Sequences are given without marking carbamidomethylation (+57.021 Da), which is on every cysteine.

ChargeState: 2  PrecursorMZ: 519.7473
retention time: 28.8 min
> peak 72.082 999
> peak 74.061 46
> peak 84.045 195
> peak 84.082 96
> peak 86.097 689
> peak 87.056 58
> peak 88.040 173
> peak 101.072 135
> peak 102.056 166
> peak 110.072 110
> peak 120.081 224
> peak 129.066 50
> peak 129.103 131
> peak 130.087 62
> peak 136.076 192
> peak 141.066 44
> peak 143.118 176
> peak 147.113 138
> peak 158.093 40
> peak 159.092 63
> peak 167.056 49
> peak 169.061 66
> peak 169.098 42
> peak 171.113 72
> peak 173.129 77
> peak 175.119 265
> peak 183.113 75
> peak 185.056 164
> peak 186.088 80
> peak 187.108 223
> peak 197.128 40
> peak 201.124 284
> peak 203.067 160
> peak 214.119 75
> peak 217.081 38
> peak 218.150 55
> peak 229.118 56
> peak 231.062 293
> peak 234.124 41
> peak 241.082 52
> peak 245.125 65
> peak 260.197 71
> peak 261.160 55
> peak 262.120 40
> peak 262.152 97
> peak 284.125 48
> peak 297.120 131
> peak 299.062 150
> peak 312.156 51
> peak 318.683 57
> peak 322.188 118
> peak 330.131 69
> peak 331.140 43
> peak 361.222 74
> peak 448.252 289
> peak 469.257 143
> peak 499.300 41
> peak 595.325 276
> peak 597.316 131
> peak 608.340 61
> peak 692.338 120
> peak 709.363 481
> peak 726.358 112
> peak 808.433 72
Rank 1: DDVNFSVSR (99%)
Modifications: none
Precursor mass error: +2.2 ppm
Explained intensity: 48%
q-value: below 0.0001
Measured neutral mass: 1037.480 Da
Order taken from the database: none
Assignments: 72.082 = imm. V | 87.056 = imm. N | 88.040 = a1 | 120.081 = imm. F | 158.093 = y1-NH3 | 169.098 = internal SV-H2O | 175.119 = y1 | 187.108 = internal SV | 203.067 = a2 | 214.119 = internal VN | 231.062 = b2 | 234.124 = internal NF-CO | 245.125 = y2-NH3 | 262.120 = internal NF | 262.152 = y2 | 330.131 = b3 | 361.222 = y3 | 448.252 = y4 | 595.325 = y5 | 692.338 = y6-NH3 | 709.363 = y6 | 808.433 = y7

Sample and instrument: enzyme=trypsin. Method used for fragmentation: HCD.